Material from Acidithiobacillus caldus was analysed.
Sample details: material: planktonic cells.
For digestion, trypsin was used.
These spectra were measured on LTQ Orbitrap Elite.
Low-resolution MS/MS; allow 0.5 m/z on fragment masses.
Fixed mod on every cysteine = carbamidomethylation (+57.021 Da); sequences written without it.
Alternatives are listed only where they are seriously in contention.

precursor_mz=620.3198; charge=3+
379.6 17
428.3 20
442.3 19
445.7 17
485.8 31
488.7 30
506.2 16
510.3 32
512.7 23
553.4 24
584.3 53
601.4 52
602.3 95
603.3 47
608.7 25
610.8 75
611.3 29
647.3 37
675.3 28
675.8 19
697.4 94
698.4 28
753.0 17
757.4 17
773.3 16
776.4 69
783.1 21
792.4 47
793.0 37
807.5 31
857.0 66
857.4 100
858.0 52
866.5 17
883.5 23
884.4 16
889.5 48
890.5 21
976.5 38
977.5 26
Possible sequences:
#1 LQRADLWSLEHYAEK - 99%
Mods: none; Calculated monoisotopic mass: 1857.9373 Da; Precursor mass error: +0.1 ppm; Cleavages seen: 9 of 14; Observed mass: 1857.938 Da; Order taken from the database: L1-D5, Y12-A13
Fragment assignments: 442.3 -> b7(2+), 445.7 -> y7(2+), 485.8 -> b8(2+), 488.7 -> y8(2+), 510.3 -> y4, 584.3 -> b5, 647.3 -> y5, 675.3 -> b11(2+), 697.4 -> b6, 698.4 -> b6 13C, 776.4 -> y6, 792.4 -> b13(2+), 857.0 -> b14(2+), 866.5 -> b7-17, 883.5 -> b7, 884.4 -> b7 13C, 889.5 -> y7, 890.5 -> y7 13C, 976.5 -> y8, 977.5 -> y8 13C